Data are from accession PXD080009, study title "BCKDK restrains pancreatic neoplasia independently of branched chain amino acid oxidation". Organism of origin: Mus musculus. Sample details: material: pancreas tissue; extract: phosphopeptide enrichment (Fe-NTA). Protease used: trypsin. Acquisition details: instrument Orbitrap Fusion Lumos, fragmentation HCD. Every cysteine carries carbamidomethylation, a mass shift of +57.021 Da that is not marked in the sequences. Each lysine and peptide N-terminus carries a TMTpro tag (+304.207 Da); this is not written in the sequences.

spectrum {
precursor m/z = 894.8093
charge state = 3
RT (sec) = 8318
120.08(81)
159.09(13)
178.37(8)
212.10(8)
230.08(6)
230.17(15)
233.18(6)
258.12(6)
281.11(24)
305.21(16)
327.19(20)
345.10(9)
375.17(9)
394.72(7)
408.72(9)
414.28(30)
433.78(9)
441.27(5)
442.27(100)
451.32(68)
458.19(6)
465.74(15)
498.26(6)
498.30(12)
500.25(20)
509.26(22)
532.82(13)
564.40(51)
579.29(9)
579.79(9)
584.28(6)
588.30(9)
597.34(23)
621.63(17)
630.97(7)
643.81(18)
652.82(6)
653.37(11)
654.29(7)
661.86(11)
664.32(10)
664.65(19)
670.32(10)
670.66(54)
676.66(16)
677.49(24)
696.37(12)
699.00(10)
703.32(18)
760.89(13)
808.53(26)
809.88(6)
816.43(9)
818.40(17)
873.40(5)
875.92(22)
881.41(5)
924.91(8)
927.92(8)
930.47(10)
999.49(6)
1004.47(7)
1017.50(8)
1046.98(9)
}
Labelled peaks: 451.32 y1 +K | 564.40 y2 +I | 677.49 y3 +L | 808.53 y4 +M | 442.27 b1 +H | 653.37 b3 +PN | 327.19 b3++ | 816.43 b4 +Y | 408.72 b4++ | 930.47 b5 +N | 465.74 b5++ | 1017.50 b6 +S | 509.26 b6++ | 652.82 b8++ +WT | 881.41 b12++ | 999.49 b6-H2O | 500.25 b6-H2O++ | 643.81 b8-H2O++ | 414.28 a1 | 212.10 int(PN) | 230.08 int(DN) | 345.10 int(DND) | 375.17 int(PNY) | 458.19 int(LDND) | 159.09 imm. W | 305.21 tag ion
Assignment: HPNYNSWTLDNDIMLIK
Conf.: confident, 99%
PTMs: only the fixed ones; Calculated mass: 2681.4133 Da; Intensity explained: 50%; Backbone bonds with an ion: 11 of 16; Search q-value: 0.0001; Species: Mus musculus; Measured neutral mass: 2681.406 Da; Order not shown by the fragments: P2-N3, W7-T8, L9-D12